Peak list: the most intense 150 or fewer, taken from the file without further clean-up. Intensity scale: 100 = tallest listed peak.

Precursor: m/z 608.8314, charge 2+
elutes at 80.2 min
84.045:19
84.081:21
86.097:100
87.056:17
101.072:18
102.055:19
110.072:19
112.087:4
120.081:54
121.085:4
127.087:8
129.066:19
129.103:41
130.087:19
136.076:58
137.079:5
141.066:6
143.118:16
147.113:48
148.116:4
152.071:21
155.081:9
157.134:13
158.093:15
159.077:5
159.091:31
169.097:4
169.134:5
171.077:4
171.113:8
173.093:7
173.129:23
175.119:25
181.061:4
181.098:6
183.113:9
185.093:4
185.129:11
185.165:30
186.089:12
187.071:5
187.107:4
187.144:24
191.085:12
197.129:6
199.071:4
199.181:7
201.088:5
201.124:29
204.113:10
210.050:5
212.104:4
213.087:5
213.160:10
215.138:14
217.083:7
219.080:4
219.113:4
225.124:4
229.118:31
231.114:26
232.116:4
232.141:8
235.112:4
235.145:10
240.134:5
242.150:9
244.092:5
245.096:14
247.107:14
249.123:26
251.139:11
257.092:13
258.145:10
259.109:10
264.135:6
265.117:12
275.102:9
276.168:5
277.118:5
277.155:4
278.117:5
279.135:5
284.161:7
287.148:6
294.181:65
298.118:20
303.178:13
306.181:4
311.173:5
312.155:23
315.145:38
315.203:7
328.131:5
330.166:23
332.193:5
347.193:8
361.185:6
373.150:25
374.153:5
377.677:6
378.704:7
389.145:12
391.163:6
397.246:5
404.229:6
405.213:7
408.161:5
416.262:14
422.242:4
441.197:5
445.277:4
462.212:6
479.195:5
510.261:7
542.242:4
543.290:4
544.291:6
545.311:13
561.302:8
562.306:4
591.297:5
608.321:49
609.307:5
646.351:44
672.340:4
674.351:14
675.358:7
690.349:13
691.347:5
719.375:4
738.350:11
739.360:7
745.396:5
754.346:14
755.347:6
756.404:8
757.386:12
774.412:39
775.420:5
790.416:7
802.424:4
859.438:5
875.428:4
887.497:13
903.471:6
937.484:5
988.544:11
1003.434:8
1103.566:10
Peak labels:
- y1 +R, 175.119
- y2 +G, 232.141
- y3 +A, 303.178
- y4 +I, 416.262
- y6 +TE, 646.351
- y7 +Q, 774.412
- y8 +L, 887.497
- y9 +T, 988.544
- y10 +D, 1103.566
- b2 +LD, 229.118
- b3 +T, 330.166
- y1-NH3, 158.093
- y7-H2O, 756.404
- y7-NH3, 757.386
- y7-H2O++, 378.704
- y10-H2O++, 543.290
- b3-H2O, 312.155
- a2, 201.124
- IAG internal, 242.150
- immonium E-H2O, 84.045
- immonium L/I, 86.097
- immonium Q, 101.072
- immonium E, 102.055
- immonium R-NH3, 112.087
- y7 isotope, 775.420
Leading candidate: LDTLQTEIAGR
Probability: 99%
Close rivals: none
Modified residues: none
Monoisotopic mass: 1215.6459 Da
Bonds covered: 9 of 10
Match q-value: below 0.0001
From protein: Spectrin beta chain (sma-1, G5EFW3)
Observed mass: 1215.648 Da
Order taken from the database: T6-E7

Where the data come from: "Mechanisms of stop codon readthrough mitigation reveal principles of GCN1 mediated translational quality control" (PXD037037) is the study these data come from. Organisms in this study: Caenorhabditis elegans and Homo sapiens. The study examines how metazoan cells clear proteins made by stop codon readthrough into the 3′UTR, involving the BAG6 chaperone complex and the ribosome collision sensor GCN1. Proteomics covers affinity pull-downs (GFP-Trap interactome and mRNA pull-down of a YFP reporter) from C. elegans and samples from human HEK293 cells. Protease for the digest: trypsin. Instrument and fragmentation method: Q Exactive HF, HCD.